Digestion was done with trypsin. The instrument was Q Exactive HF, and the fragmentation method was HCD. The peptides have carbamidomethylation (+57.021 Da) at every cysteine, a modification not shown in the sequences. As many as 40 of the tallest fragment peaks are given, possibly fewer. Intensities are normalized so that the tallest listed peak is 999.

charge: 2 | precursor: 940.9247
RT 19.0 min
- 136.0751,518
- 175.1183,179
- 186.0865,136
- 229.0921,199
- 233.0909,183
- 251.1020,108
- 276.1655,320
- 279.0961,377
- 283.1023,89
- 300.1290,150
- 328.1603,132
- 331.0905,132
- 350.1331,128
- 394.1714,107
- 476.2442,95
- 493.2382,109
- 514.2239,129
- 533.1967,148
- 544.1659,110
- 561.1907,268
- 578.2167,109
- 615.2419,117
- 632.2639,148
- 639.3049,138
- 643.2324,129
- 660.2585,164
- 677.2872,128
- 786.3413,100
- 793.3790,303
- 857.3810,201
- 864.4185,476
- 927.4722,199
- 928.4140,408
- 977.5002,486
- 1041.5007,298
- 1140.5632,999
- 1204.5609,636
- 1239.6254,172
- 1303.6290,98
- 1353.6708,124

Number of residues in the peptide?
Number of residues: 16.

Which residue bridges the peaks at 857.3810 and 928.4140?
Observed difference: 71.0330. Matching residue: alanine (A). Residue mass: 71.0371.

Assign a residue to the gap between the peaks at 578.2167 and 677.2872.
The gap equals 99.0705 and corresponds to valine (V), which has a residue mass of 99.0684.

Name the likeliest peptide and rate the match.
YDANNVYLAAM(+15.99)YAETR (0.99)

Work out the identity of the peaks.
175.1183 -> y1, 276.1655 -> y2, 476.2442 -> y4, 639.3049 -> y5, 786.3413 -> y6, 857.3810 -> y7, 928.4140 -> y8, 1041.5007 -> y9, 1204.5609 -> y10, 1303.6290 -> y11, 279.0961 -> b2, 350.1331 -> b3, 578.2167 -> b5, 677.2872 -> b6, 793.3790 -> y7-CH4SO, 864.4185 -> y8-CH4SO, 977.5002 -> y9-CH4SO, 1140.5632 -> y10-CH4SO, 1239.6254 -> y11-CH4SO, 1353.6708 -> y12-CH4SO, 561.1907 -> b5-NH3, 660.2585 -> b6-NH3, 251.1020 -> a2, 186.0865 -> int. AN, 229.0921 -> int. NN, 300.1290 -> int. ANN, 328.1603 -> int. NNV, 136.0751 -> imm Y

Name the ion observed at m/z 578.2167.
Assignment for m/z 578.2167: b5, i.e. the first 5 residues (YDANN), charge 1+.

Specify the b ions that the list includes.
b2, b3, b5 and b6.

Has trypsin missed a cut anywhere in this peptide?
No, none.